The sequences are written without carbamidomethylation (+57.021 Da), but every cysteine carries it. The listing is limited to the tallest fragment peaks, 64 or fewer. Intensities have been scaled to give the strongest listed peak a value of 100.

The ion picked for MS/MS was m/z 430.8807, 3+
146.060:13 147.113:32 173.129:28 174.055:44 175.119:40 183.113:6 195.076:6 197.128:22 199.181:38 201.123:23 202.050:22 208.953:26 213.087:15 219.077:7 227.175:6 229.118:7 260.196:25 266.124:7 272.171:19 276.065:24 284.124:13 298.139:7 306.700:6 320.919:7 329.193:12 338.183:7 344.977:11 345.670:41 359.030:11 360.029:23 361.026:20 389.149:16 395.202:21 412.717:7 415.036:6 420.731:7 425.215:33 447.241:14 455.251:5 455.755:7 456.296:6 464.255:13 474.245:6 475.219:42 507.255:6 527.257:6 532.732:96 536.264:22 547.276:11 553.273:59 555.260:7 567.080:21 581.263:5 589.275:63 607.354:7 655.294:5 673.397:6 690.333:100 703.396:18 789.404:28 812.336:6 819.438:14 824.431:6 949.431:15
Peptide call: ILDCVHQSYR
Certainty: 99%
Could also be: n/a
Calculated mass: 1289.6187 Da
Mass error: +1.2 ppm
Intensity explained: 53%
Source protein: Mitochondrial basic amino acids transporter (SLC25A29, Q8N8R3)
Position in protein: 231-240
Precursor neutral mass: 1289.620 Da
Order taken from the database: none
Annotation: y1 (175.119) | a2 (199.181) | LD-CO internal (201.123) | b2 (227.175) | LD internal (229.118) | HQ internal (266.124) | DC internal (276.065) | y2 (338.183) | y5(2+) (345.670) | LDC internal (389.149) | y6(2+) (395.202) | y3 (425.215) | y7(2+) (475.219) | y8(2+) (532.732) | y4 (553.273) | y9(2+) (589.275) | y5 (690.333) | y6 (789.404) | y7 (949.431)

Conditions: Organism: Homo sapiens. Conditions of this sample: strain: NB4; material: cells; medium: RPMI-1640; method: label-free nanoLC-MS/MS, Q Exactive, Top10 HCD. The spectra were recorded with HCD fragmentation.